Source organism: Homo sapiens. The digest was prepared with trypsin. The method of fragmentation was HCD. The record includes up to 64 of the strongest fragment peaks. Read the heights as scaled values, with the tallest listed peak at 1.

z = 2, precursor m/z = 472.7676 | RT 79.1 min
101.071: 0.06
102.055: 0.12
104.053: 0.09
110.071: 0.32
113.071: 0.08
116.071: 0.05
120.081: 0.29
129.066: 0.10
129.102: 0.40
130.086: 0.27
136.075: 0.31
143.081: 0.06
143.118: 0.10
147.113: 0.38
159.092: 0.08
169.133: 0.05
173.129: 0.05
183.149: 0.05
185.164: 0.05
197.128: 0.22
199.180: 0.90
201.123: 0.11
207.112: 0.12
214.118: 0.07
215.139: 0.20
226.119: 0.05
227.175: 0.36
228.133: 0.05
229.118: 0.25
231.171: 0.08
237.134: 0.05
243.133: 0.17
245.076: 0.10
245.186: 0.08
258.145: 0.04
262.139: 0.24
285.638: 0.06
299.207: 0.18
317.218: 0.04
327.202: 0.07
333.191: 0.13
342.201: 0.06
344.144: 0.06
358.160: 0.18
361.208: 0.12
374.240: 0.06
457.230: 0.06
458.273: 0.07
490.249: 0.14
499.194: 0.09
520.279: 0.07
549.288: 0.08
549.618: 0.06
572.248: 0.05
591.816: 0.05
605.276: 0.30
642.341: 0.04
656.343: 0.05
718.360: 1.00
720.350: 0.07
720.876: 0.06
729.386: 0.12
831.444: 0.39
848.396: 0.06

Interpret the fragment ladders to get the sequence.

For the precursor at m/z 472.7676 in charge state 2+, the neutral mass is 943.521 Da.

The y ladder begins at 19.018 (water plus a proton) and is read from the C-terminus:
y1 147.113: +128.095 = K
y2 262.139: +115.026 = D
y3 361.208: +99.069 = V
y4 490.249: +129.041 = E
y5 605.276: +115.027 = D
y6 718.360: +113.084 = L/I
y7 831.444: +113.084 = L/I
Final y -> MH+: 113.08 = L/I

Record: peptide ILIDEVDK, matched; mass 943.523 Da, calculated. The masses do not tell L from I, so that choice is not read from the ladders.

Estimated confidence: 0.99
Assigned peaks: y1 at 147.113, y2 at 262.139, y3 at 361.208, y4 at 490.249, y5 at 605.276, y6 at 718.360, y7 at 831.444, b2 at 227.175, y1-18 at 129.102, y1-17 at 130.086, a2 at 199.180, int. ID-28 at 201.123, int. ID at 229.118, int. DE at 245.076, int. LID at 342.201, int. DEV at 344.144, int. IDE at 358.160, int. IDEV at 457.230, E immonium at 102.055